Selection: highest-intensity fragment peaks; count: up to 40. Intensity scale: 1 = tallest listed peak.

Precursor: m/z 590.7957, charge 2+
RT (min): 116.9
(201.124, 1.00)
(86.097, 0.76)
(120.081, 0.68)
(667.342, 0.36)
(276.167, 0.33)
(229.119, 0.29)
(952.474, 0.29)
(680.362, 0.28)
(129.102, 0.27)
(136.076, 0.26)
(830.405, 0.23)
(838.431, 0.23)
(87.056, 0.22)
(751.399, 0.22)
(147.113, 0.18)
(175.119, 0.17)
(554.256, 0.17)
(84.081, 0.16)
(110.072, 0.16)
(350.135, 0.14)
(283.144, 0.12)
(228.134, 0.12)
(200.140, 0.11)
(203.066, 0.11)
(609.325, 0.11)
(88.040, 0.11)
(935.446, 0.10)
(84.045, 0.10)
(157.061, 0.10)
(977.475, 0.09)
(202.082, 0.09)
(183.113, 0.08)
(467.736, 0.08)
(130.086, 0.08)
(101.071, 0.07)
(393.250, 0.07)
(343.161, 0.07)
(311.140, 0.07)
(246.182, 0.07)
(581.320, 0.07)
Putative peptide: DLNSAATDFVK
Assignment confidence: almost certain, 99%
Elemental formula: C51H81N13O19; Calculated monoisotopic mass: 1179.5772 Da; Error: -0.3 ppm; Neutral mass: 1179.577 Da
Ion assignments: 84.081 immonium K-NH3; 86.097 immonium L/I; 87.056 immonium N; 88.040 a1; 120.081 immonium F; 129.102 y1-H2O; 130.086 y1-NH3; 147.113 y1; 200.140 internal-LN-CO; 201.124 a2; 202.082 internal-NS; 228.134 internal-LN; 229.119 b2; 246.182 y2; 343.161 b3; 393.250 y3; 467.736 y9-H2O²⁺; 554.256 b6-H2O; 609.325 y5; 680.362 y6; 751.399 y7; 838.431 y8; 935.446 y9-NH3; 952.474 y9

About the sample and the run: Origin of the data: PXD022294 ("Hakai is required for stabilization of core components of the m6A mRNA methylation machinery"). The biological material was derived from Drosophila melanogaster. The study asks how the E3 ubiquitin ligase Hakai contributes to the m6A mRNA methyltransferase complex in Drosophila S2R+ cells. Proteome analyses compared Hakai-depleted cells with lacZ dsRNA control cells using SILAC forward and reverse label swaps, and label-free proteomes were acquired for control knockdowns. The sample: strain: S2R+; material: cells; genotype: control knockdown (lacZ dsRNA). Proteins were subjected to digestion with trypsin. The measurements used Q Exactive Plus as the mass spectrometer and HCD for fragmentation.